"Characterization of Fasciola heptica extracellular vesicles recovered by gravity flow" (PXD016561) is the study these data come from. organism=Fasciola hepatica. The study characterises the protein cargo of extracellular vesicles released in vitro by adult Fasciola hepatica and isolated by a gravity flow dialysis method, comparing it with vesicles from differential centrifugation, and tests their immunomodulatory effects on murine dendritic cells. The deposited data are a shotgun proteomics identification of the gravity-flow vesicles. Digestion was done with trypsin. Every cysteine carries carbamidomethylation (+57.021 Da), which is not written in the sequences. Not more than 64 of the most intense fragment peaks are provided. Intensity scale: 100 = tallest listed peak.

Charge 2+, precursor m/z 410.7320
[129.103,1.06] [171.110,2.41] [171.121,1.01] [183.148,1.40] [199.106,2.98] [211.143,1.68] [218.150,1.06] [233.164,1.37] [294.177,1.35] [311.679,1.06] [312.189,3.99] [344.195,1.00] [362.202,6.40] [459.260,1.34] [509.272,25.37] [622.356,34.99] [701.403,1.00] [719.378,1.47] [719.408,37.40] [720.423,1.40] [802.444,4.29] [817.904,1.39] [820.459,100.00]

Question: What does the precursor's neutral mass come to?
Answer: 819.449 Da, where the mass equals 2 times (m/z − 1.00728).

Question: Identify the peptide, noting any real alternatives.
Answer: TPLFGSAK
Est. probability: 99%
Could also be: -

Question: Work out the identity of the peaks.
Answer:
218.150 → y2
362.202 → y4
509.272 → y5
622.356 → y6
311.679 → y6^2
719.408 → y7
199.106 → b2
312.189 → b3
459.260 → b4
129.103 → y1-H2O
344.195 → y4-H2O
701.403 → y7-H2O
171.110 → a2
820.459 → precursor
183.148 → int(PL-CO)
211.143 → int(PL)

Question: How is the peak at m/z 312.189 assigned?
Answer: m/z: 312.189 | Ion: b3 | Description: the first 3 residues (TPL), charge 1+

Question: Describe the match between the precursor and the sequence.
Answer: Calculation gives m/z 410.7318, hence an error of +0.5 ppm.